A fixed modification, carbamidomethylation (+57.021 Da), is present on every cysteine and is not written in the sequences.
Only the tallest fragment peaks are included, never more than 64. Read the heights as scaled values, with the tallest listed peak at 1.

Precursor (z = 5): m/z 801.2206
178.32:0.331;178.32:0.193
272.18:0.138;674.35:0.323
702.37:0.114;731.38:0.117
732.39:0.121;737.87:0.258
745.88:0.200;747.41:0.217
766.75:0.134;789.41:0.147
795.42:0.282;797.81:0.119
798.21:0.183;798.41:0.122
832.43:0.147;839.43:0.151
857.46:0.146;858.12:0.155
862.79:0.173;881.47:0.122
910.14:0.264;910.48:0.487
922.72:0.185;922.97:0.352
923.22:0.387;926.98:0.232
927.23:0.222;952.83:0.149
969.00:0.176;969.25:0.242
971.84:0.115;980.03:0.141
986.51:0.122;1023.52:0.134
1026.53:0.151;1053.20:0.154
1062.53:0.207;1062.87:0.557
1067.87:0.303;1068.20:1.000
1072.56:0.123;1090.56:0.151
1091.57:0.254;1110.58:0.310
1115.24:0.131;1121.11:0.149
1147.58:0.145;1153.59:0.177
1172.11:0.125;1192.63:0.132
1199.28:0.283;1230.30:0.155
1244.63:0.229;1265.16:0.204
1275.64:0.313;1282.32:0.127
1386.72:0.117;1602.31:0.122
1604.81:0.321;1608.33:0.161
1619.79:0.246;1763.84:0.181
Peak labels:
- y14²⁺, 702.37
- y15²⁺, 745.88
- y16²⁺, 795.42
- y26³⁺, 862.79
- z2, 272.18
- z6, 731.38
- z15²⁺, 737.87
- z25²⁺, 1192.63
- z26³⁺, 857.46
- z28³⁺, 910.14
- z29³⁺, 952.83
- z30³⁺, 971.84
- z33³⁺, 1110.58
- b9, 910.48
- c7, 674.35
- c10, 1090.56
- c11, 1147.58
- c12, 1275.64
- c15, 1619.79
- c17, 1763.84
- c20²⁺, 1023.52
- c23²⁺, 1172.11
- c25²⁺, 1265.16
- c33²⁺, 1608.33
- c33³⁺, 1072.56
- c34³⁺, 1091.57
- c35³⁺, 1115.24
- c38³⁺, 1244.63
- c39³⁺, 1282.32
- z6+H, 732.39
- z7+H, 789.41
- precursor-NH3⁵⁺, 797.81
Assignment: NAIDVGSRPYGQSAWSGKPGAIISVSPGAIGGFGANHHLR
Match probability: 90%
Competing matches: n/a
Theoretical neutral mass: 4001.0409 Da
Mass error: +6.4 ppm
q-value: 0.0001
Neutral mass: 4001.067 Da

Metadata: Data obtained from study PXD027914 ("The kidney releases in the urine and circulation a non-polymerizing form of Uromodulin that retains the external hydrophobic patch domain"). The sample: organism: Homo sapiens; method: Orbitrap Fusion Lumos, trypsin digest, EThcD. Digestion protease: trypsin. Fragmentation was done with EThcD.